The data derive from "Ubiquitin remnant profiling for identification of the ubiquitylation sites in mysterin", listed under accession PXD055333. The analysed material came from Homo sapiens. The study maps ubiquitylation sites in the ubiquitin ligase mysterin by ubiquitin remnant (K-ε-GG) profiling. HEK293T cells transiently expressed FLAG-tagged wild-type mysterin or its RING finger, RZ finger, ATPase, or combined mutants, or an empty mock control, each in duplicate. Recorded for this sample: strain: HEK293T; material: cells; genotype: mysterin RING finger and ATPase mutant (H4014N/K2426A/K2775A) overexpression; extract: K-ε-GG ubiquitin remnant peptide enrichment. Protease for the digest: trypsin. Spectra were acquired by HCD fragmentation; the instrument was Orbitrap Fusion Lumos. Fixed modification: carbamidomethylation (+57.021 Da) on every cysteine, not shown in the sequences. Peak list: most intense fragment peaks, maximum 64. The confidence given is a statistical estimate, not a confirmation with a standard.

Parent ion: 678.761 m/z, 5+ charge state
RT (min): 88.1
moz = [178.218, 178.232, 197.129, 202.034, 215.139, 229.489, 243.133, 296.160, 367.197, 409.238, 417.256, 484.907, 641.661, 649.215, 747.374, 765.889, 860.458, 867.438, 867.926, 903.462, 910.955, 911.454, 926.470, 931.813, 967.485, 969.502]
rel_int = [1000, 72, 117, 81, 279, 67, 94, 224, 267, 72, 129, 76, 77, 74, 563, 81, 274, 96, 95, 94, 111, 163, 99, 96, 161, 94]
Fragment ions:
417.256	y2 +K[+114.0429]R
747.374	y5 +SQD
860.458	y6 +I
765.889	y12^2
931.813	y23^3
969.502	y24^3 +I
243.133	b2 +EI
296.160	b3-18
367.197	b4-18
215.139	a2
Top candidate: EIAAVISPELEHLDKTLPTMNNLISQDK[+114.0429]R
Confidence in the match: highly likely
Modifications: a diglycine remnant of ubiquitin on K28 | Molecular formula: C146H245N41O49S | Share of listed intensity explained: 46% | Bonds covered: 7 of 28 | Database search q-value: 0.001